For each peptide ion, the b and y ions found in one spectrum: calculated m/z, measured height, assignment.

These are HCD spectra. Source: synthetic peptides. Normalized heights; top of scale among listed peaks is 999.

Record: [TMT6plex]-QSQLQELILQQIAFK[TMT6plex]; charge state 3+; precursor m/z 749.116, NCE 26
376.276	290	y1
418.266	30	y5(2+)
482.295	30	y6(2+)
523.344	549	y2
538.837	30	y7(2+)
573.319	30	b3
594.381	999	y3
595.379	230	y8(2+)
686.403	50	b4
707.465	420	y4
814.462	60	b5
835.524	250	y5
943.505	200	b6
963.582	190	y6
1056.589	300	b7
1076.667	110	y7
1169.673	420	b8
1189.751	20	y8
1282.757	230	b9
1410.815	70	b10

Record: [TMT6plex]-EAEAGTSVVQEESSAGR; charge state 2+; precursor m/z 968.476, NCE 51
175.119	370	y1
232.140	90	y2
303.178	90	y3
359.213	999	b1
390.210	80	y4
430.250	450	b2
477.242	170	y5
559.292	699	b3
606.284	60	y6
630.330	290	b4
687.351	300	b5
735.327	20	y7
788.399	160	b6
863.385	10	y8
875.431	150	b7
962.454	10	y9
974.499	30	b8

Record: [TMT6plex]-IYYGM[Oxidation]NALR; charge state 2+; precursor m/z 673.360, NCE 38
175.119	999	y1
288.203	90	y2
343.254	909	b1
359.240	80	y3
473.283	160	y4
506.318	509	b2
669.381	300	b3
726.402	470	b4
873.438	130	b5
987.481	90	b6

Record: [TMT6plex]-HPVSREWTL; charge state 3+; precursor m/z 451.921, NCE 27
132.102	287	y1
184.118	115	b1(2+)
232.645	34	b2(2+)
233.150	149	y2
282.179	69	b3(2+)
367.229	999	b1
403.745	34	b5(2+)
468.267	161	b6(2+)
494.267	448	y8(2+)
561.306	402	b7(2+)
611.830	678	b8(2+)
704.373	23	y5
791.405	482	y6
890.473	92	y7
987.526	46	y8

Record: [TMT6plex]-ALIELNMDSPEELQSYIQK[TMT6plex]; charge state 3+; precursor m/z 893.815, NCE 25
309.213	30	y3(2+)
376.276	390	y1
390.744	20	y4(2+)
414.291	30	b2
498.290	40	y6(2+)
504.334	679	y2
527.375	120	b3
554.832	30	y7(2+)
617.418	559	y3
656.418	140	b4
732.401	290	y10(2+)
769.502	190	b5
775.917	70	y11(2+)
780.482	400	y4
867.514	649	y5
883.545	230	b6
995.572	400	y6
1014.586	170	b7
1108.656	130	y7
1129.612	370	b8
1216.645	999	b9
1237.699	30	y8
1366.742	30	y9
1442.740	80	b11
1463.794	80	y10
1571.782	100	b12
1684.866	100	b13

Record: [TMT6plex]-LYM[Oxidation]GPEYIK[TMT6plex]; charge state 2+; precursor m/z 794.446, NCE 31
343.254	989	b1
376.276	949	y1
489.360	360	y2
506.318	809	b2
652.423	500	y3
653.353	310	b3
710.374	140	b4
781.466	70	y4
878.518	689	y5
935.540	999	y6
1082.575	280	y7
1099.533	190	b7
1212.617	170	b8
1245.639	370	y8

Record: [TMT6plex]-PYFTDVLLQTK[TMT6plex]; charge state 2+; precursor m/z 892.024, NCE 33
327.223	30	b1
376.276	490	y1
477.323	619	y2
490.286	480	b2
605.382	500	y3
637.355	400	b3
718.466	420	y4
738.402	170	b4
831.550	370	y5
853.429	999	b5
930.619	539	y6
952.498	370	b6
1045.646	170	y7
1065.582	340	b7
1146.693	220	y8
1178.666	230	b8
1293.762	140	y9
1306.724	110	b9
1407.772	40	b10
1456.825	40	y10

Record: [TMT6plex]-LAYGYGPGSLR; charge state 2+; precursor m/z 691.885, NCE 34
175.119	709	y1
288.203	90	y2
343.254	999	b1
375.235	30	y3
414.291	789	b2
529.309	140	y5
577.355	370	b3
586.331	230	y6
634.376	350	b4
749.394	120	y7
797.440	559	b5
806.416	509	y8
854.461	679	b6
969.479	539	y9
1008.535	120	b8
1040.516	899	y10
1095.567	250	b9
1208.651	210	b10

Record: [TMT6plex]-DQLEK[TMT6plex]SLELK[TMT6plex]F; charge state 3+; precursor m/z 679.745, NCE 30
345.197	999	b1
661.926	999	y7(2+)
701.403	999	b8(2+)

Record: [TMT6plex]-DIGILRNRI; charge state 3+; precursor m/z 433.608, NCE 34
132.102	30	y1
279.677	40	y4(2+)
288.203	30	y2
336.219	40	y5(2+)
345.197	500	b1
392.761	10	y6(2+)
402.246	140	y3
421.272	879	y7(2+)
449.290	90	b6(2+)
458.281	150	b2
477.814	559	y8(2+)
506.311	80	b7(2+)
515.303	999	b3
558.347	10	y4
628.387	190	b4
741.471	10	b5

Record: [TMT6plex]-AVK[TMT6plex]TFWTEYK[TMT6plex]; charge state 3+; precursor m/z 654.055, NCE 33
301.207	190	b1
376.276	390	y1
379.270	230	b3(2+)
400.276	160	b2
429.794	370	b4(2+)
503.328	999	b5(2+)
539.339	500	y2
596.368	739	b6(2+)
646.892	460	b7(2+)
668.382	340	y3
711.413	569	b8(2+)
769.429	519	y4
780.945	160	y8(2+)
792.945	170	b9(2+)
830.479	200	y9(2+)
955.509	280	y5
1005.650	40	b5
1102.577	40	y6
1203.625	60	y7

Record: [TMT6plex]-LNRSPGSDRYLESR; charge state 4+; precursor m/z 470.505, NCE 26
175.119	80	y1
252.642	20	y4(2+)
262.151	549	y2
307.203	330	b3(2+)
334.174	20	y5(2+)
343.254	50	b1
350.719	190	b4(2+)
391.194	160	y3
393.863	110	y10(3+)
404.893	300	b9(3+)
412.225	539	y6(2+)
427.756	30	b6(2+)
457.297	30	b2
459.247	80	b10(3+)
474.908	10	y12(3+)
496.942	60	b11(3+)
504.278	130	y4
512.922	30	y13(3+)
513.254	60	y8(2+)
528.785	599	b8(2+)
539.956	999	b12(3+)
541.765	130	y9(2+)
568.967	130	b13(3+)
590.291	649	y10(2+)
633.807	290	y11(2+)
667.341	130	y5